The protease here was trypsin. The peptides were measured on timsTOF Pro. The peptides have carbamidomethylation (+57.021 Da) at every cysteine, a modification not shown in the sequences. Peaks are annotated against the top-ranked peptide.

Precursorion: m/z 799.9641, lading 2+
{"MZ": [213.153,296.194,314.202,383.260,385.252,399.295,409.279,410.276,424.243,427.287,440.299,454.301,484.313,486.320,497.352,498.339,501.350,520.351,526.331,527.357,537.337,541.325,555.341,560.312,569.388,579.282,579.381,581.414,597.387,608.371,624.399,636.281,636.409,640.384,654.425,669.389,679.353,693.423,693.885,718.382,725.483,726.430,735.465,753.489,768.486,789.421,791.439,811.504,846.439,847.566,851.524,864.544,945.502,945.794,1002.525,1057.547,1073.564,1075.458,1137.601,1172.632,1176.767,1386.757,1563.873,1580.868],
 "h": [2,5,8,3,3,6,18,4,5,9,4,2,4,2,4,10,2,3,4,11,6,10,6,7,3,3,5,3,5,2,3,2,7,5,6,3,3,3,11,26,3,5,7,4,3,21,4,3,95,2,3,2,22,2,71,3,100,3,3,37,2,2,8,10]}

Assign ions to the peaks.
560.312 = y6, 718.382 = y8 +GT, 789.421 = y9 +A, 846.439 = y10 +G, 945.502 = y11 +V, 1002.525 = y12 +G, 1073.564 = y13 +A, 1172.632 = y14 +V, 1386.757 = y16 +TI, 693.885 = y16++, 314.202 = b3 +LVT, 427.287 = b4 +I, 597.387 = b6 +VA, 654.425 = b7 +G, 753.489 = b8 +V, 296.194 = b3-H2O, 409.279 = b4-H2O, 579.381 = b6-H2O, 636.409 = b7-H2O, 735.465 = b8-H2O, 399.295 = a4, 725.483 = a8, 791.439 = prec-NH3++

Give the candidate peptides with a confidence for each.
LVTIVAGVGAGTGASVAR
Confidence in the match: 0.99

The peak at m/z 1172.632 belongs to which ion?
What appears at m/z 1172.632 is y14, namely the last 14 residues (VAGVGAGTGASVAR), charge 1+.